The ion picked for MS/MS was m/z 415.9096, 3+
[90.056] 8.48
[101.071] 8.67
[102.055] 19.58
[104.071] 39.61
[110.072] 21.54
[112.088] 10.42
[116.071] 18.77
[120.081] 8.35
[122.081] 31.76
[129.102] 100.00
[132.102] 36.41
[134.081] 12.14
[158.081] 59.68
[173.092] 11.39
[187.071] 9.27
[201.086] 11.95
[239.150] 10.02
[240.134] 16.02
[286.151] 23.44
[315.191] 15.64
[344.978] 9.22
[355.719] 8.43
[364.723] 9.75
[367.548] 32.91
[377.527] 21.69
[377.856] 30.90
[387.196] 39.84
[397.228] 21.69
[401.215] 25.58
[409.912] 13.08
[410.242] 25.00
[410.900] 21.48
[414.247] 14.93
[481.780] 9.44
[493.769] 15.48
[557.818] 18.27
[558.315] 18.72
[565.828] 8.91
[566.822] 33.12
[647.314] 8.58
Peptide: REKSKVEEKL
Confidence: almost certain, 99%
Chemical formula: C53H96N16O18
Mass error: -1.5 ppm
Share of listed intensity explained: 27%
Backbone bonds with an ion: 6 of 9
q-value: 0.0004
Source protein: Forkhead-associated domain-containing protein 1 (FHAD1, B1AJZ9)
Residues: 451-460
Organism: Homo sapiens
Neutral mass: 1244.707 Da
Order not fixed by the main ion series: R1-E2, S4-K5
Ions assigned: 102.055 -> Imm-E | 112.088 -> Imm-R-17 | 132.102 -> y1 | 286.151 -> b2 | 315.191 -> b5^2+ | 355.719 -> b6-18^2+ | 364.723 -> b6^2+ | 409.912 -> p-18^3+ | 410.242 -> p-17^3+ | 414.247 -> b3 | 493.769 -> b8^2+ | 557.818 -> b9^2+ | 558.315 -> b9^2+ isotope

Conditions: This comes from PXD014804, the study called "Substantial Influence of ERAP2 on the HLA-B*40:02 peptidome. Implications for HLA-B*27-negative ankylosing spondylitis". Sampled organism(s): Homo sapiens. Take into account that no protease digestion was applied to these peptides. Acquisition: HCD on Q Exactive.